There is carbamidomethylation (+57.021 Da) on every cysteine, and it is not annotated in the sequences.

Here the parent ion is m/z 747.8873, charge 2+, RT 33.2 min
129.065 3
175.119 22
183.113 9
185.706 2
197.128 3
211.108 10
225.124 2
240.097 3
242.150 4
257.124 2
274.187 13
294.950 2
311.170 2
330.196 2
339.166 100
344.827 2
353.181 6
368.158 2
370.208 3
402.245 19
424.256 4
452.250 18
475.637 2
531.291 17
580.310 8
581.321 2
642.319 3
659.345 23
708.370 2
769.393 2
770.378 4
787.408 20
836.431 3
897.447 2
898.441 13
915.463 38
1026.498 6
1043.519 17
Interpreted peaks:
  175.119 y1 +R
  274.187 y2 +V
  402.245 y3 +Q
  531.291 y4 +E
  659.345 y5 +Q
  787.408 y6 +Q
  915.463 y7 +Q
  1043.519 y8 +Q
  211.108 b2 +[-17.0265]-QV
  339.166 b3 +Q
  452.250 b4 +L
  580.310 b5 +Q
  708.370 b6 +Q
  836.431 b7 +Q
  642.319 y5-NH3
  769.393 y6-H2O
  770.378 y6-NH3
  897.447 y7-H2O
  898.441 y7-NH3
  1026.498 y8-NH3
  183.113 a2
  311.170 a3
  424.256 a4
  242.150 int QL
  257.124 int QQ
  370.208 int QLQ
Proposed peptide: [-17.0265]-QVQLQQQQEQVR, 0.99
Calculated monoisotopic mass: 1493.7587 Da | Error: +0.9 ppm | From protein: Transcription factor AP-4 (TFAP4, Q01664) | Precursor neutral mass: 1493.760 Da

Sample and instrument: The sample comes from Homo sapiens. Precursor fragmentation: HCD.